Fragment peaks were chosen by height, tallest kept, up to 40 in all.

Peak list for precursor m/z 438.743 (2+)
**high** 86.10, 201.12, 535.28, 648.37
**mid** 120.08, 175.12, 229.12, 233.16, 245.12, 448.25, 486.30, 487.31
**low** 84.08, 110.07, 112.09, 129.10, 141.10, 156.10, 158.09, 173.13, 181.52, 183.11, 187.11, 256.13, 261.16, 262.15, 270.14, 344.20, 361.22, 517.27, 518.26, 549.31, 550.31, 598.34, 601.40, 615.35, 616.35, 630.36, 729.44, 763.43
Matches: {"LSDISVSR": "almost certain"}
PTMs: none
Elemental formula: C36H65N11O14
Explained intensity: 48%
Cleavages seen: 5 of 7
Species: Toxoplasma gondii
Annotation:
imm L/I: 86.10
imm R-NH3: 112.09
y1-NH3+: 158.09
a2+: 173.13
y1+: 175.12
b2-H2O+: 183.11
int(SV): 187.11
b2+: 201.12
int(DI): 229.12
y2-NH3+: 245.12
y2+: 262.15
y3-NH3+: 344.20
y3+: 361.22
y4+: 448.25

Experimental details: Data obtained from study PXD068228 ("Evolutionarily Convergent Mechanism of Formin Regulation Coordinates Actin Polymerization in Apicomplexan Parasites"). The sample was sourced from Toxoplasma gondii ME49. Bead-bound proteins boiled in reducing buffer, partly separated on 12% Bis-Tris gel, Coomassie-stained, excised, reduced, alkylated, trypsin-digested in gel; 2 h C18 nanoLC on Orbitrap Eclipse, data-dependent HCD MS2. Conditions of this sample: strain: ME49; extract: in-gel tryptic digest. Enzyme used for proteolysis: trypsin. The spectra were recorded on Orbitrap Eclipse.